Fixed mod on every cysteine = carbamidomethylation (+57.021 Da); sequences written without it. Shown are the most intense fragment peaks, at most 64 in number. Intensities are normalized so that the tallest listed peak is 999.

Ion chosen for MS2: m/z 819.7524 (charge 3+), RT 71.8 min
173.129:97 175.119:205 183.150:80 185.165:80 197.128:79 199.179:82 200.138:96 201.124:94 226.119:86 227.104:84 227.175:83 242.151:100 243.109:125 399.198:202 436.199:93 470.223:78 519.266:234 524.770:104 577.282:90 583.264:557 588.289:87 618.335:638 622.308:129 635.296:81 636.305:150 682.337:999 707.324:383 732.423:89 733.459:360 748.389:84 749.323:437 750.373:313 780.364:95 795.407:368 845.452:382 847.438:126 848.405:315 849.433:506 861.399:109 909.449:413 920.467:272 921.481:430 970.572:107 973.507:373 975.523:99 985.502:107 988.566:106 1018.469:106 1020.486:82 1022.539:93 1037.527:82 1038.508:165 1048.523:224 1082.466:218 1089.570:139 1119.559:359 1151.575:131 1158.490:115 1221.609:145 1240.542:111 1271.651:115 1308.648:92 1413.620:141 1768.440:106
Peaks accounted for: y1 +R (175.12); y3 +NM(+15.99) (436.20); y4 +F (583.26); y5 +V (682.34); y6 +I (795.41); y7 +N (909.45); y8 +Q (1037.53); y8 2+ (519.27); b6 (622.31); b7 +Q (750.37); b8 +V (849.43); b9 +A (920.47); b10 +Q (1048.52); b10 2+ (524.77); b11 +A (1119.56); y5-CH4SO (618.34); y8-NH3 (1020.49); y15-H2O 2+ (845.45); internal SL-CO (173.13); internal SL (201.12); internal LQ (242.15); internal QN (243.11)
Call: GAGIHWQVAQATSLQNIVFNM(+15.99)R, 0.99
Mods: oxidation on M21
Molecular formula: C108H169N33O31S
Precursor mass error: -1.2 ppm
Explained intensity: 50%
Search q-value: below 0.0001
Protein match: Rhamnogalacturonase A/B/Epimerase-like pectate lyase domain-containing protein (SMACR_09511, A0A8S8ZC93)
Protein's organism: Sordaria macrospora
Observed mass: 2456.235 Da
Residues the ladder does not order: G1-W6, T12-L14, N20-M21

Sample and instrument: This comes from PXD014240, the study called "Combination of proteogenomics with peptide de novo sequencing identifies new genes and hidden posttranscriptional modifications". The sample analysed here came from Sordaria macrospora. Recorded for this sample: strain: R19027 (wild type); genotype: wild type; genome: PRJNA391581; material: mycelium; time: 7 days; medium: BMM liquid medium; method: trypsin digestion, pH 8. Proteolysis was carried out with trypsin.